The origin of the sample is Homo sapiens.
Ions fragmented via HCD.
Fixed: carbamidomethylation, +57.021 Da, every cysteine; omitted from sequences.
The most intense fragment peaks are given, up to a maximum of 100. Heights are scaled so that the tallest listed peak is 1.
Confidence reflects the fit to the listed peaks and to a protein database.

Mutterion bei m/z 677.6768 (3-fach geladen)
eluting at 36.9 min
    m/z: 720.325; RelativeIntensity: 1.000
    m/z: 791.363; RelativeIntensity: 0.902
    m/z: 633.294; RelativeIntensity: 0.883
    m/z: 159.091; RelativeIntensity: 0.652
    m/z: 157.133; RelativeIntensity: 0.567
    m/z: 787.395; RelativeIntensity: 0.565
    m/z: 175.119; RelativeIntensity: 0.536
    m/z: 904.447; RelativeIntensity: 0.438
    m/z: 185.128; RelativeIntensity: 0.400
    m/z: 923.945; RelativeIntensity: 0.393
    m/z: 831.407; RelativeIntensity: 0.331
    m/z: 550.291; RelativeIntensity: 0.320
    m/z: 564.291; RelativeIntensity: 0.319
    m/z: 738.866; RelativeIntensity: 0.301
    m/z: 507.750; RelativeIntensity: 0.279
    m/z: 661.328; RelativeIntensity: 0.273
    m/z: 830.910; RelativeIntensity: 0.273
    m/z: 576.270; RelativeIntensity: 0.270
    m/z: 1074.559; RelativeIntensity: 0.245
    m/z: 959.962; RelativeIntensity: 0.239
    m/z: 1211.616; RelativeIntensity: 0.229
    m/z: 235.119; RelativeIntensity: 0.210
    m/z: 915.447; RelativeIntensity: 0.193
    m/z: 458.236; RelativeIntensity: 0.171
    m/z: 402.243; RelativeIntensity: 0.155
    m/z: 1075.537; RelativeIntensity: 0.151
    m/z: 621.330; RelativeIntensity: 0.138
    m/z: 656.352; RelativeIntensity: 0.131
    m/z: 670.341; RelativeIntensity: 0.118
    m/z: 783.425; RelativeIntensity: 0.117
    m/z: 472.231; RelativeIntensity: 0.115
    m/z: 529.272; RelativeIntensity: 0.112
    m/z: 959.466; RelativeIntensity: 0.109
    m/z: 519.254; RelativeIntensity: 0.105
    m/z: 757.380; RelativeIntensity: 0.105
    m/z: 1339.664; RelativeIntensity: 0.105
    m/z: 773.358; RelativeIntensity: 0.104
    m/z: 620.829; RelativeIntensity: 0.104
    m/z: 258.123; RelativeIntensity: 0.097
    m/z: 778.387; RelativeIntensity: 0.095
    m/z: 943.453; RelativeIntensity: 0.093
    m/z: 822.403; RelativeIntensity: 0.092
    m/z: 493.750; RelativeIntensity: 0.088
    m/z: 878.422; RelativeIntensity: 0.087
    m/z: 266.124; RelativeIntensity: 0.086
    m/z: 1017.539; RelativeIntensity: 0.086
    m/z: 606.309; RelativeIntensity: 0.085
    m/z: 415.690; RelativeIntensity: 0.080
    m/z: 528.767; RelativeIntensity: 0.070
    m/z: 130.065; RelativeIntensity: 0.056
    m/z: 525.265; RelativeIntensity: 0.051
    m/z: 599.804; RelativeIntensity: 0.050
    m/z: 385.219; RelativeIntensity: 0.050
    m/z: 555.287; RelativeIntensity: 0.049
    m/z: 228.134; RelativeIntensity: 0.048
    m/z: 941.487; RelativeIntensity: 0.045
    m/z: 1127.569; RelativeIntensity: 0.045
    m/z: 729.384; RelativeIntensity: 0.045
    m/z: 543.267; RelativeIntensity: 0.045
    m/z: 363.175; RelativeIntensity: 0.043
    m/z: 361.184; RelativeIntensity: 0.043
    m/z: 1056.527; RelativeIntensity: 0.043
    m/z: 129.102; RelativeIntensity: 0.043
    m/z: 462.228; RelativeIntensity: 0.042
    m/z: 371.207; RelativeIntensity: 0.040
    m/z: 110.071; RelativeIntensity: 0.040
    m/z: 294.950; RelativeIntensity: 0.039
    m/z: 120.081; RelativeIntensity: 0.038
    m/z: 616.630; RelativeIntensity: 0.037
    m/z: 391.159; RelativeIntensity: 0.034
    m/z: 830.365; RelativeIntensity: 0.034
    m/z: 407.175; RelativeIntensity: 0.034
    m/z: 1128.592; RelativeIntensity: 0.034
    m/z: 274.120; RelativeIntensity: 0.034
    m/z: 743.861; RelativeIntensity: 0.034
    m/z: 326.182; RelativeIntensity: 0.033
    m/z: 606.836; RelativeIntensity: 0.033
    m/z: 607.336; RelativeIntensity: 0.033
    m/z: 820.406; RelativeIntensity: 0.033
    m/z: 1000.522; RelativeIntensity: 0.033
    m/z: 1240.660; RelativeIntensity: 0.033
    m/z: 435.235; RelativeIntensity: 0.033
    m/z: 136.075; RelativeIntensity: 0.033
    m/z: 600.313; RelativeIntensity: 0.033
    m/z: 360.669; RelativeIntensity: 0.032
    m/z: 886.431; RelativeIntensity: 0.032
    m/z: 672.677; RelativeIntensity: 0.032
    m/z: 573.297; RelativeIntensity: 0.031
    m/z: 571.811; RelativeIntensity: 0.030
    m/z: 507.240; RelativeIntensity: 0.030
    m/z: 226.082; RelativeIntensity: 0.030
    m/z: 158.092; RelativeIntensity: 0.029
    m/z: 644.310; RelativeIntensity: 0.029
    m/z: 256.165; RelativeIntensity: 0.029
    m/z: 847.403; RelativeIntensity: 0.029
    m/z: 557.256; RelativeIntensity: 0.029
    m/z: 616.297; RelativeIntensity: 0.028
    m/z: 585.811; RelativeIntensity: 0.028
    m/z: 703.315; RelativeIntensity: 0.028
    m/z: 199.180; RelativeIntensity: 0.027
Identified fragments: 720.325 y8 | 791.363 y9 | 633.294 y7 | 159.091 imm W | 157.133 a2 | 787.395 y16²⁺ | 175.119 y1 | 904.447 y10 | 185.128 b2 | 923.945 y18²⁺ | 831.407 y17²⁺ 13C | 564.291 b10²⁺ | 738.866 y15²⁺ | 507.750 b9²⁺ | 661.328 y14-H2O²⁺ | 830.910 y17²⁺ | 576.270 y6 | 1074.559 y12 | 959.962 y19²⁺ 13C | 1211.616 y13 | 235.119 PH internal | 915.447 y18-NH3²⁺ | 458.236 b4 | 621.330 b11²⁺ 13C | 656.352 b12²⁺ | 670.341 y14²⁺ | 529.272 y12-NH3²⁺ | 959.466 y19²⁺ | 519.254 y5 | 1339.664 y14 | 773.358 y9-H2O | 620.829 b11²⁺ | 258.123 AW internal | 778.387 y16-H2O²⁺ | 822.403 y17-NH3²⁺ | 266.124 HQ internal | 1017.539 y11 | 606.309 y13²⁺ | 528.767 y12-H2O²⁺ | 555.287 b5 | 1127.569 b10 | 363.175 PHQ internal | 361.184 y3 | 1056.527 y12-H2O | 462.228 y4 | 371.207 b3 | 110.071 imm H | 274.120 WS internal | 820.406 b7 | 1000.522 y11-NH3 | 1240.660 b11 | 360.669 y8²⁺ | 886.431 y10-H2O | 158.092 y1-NH3 | 557.256 PHQHG internal
Candidate: IAWSPHQHGLLASGGGTADR (0.99)
Modified residues: none; Chemical formula: C88H135N29O27; Calculated monoisotopic mass: 2030.0082 Da; Mass error: +0.2 ppm; Bonds covered: 18 of 19; Taxon: Homo sapiens